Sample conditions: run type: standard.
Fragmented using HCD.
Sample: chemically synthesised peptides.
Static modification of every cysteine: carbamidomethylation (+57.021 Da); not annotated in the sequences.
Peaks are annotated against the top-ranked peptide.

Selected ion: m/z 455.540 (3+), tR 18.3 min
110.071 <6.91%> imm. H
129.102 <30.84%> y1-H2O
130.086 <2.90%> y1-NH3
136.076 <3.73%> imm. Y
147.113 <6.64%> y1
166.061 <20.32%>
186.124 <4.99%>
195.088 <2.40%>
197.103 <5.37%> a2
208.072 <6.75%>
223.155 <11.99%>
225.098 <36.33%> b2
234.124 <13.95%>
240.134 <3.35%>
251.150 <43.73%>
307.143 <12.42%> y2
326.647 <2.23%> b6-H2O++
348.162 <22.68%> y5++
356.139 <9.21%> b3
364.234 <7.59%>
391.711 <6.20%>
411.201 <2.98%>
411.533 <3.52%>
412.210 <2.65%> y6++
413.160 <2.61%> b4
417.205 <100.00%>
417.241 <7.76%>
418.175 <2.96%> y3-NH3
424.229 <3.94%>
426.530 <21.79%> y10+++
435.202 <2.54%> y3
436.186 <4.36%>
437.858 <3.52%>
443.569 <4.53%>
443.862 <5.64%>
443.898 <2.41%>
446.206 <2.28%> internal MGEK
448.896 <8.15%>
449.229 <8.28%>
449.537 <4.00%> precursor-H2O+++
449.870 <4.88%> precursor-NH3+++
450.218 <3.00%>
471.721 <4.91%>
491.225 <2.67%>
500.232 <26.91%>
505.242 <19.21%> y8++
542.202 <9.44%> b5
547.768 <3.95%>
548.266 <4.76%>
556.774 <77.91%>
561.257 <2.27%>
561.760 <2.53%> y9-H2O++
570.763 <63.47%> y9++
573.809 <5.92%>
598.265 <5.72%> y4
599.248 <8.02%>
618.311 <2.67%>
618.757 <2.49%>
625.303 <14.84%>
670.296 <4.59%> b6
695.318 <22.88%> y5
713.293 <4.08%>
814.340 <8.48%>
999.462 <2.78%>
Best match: SHMGEKPYQCK
ID confidence: 0.99
Modifications: only the fixed ones
Elemental formula: C57H89N17O18S2
Theoretical neutral mass: 1363.6013 Da
Share of listed intensity explained: 41%
Order not shown by the fragments: none